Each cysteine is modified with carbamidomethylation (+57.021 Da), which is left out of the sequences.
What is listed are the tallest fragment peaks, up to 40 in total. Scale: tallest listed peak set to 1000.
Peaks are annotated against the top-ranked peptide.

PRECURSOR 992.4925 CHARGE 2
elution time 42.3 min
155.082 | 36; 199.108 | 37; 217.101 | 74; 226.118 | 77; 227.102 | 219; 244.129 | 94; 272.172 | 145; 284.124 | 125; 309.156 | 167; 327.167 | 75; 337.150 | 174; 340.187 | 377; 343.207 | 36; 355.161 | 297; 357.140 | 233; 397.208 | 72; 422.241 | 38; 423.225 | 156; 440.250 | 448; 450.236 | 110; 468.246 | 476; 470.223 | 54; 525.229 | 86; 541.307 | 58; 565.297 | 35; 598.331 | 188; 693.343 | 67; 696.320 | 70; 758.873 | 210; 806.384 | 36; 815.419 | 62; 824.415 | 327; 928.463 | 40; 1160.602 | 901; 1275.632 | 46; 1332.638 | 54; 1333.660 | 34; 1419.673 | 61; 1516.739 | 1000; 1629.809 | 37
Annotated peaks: 155.08 [GP internal]; 199.11 [PT internal]; 226.12 [b3]; 227.10 [PE internal]; 272.17 [y2]; 284.12 [GPE internal]; 327.17 [a4]; 337.15 [b4-H2O]; 340.19 [PEL internal]; 343.21 [y3]; 355.16 [b4]; 357.14 [PSGD internal]; 397.21 [GPEL internal]; 440.25 [a5]; 450.24 [b5-H2O]; 468.25 [b5]; 525.23 [PSGDPA internal]; 541.31 [y5]; 565.30 [b6]; 598.33 [y6]; 758.87 [y16 2+]; 815.42 [y17 2+]; 928.46 [y19 2+]; 1160.60 [y12]; 1275.63 [y13]; 1419.67 [y15]; 1516.74 [y16]; 1629.81 [y17]
ID: AGPELPSGDPAPAPEGPTAPR (prob. 99%)
PTMs: none | Elemental formula: C86H134N24O30 | Calculated mass: 1982.9698 Da | Error: +0.3 ppm | Bond coverage: 11 of 20 | Protein match: Reticulon (RTN1, E1BP30) | Protein positions: 532-552 | Taxon: Bos taurus | Neutral mass: 1982.970 Da | Order not shown by the fragments: A1-G2, S7-G8, P10-E15, P17-T18, P20-R21

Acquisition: The origin of the sample is Bos taurus. Experimental condition: material: anterior pituitary; treatment: high plane of nutrition; time: 21 weeks of age. Digestion protease: trypsin. How were the spectra acquired? On Q Exactive HF, using HCD.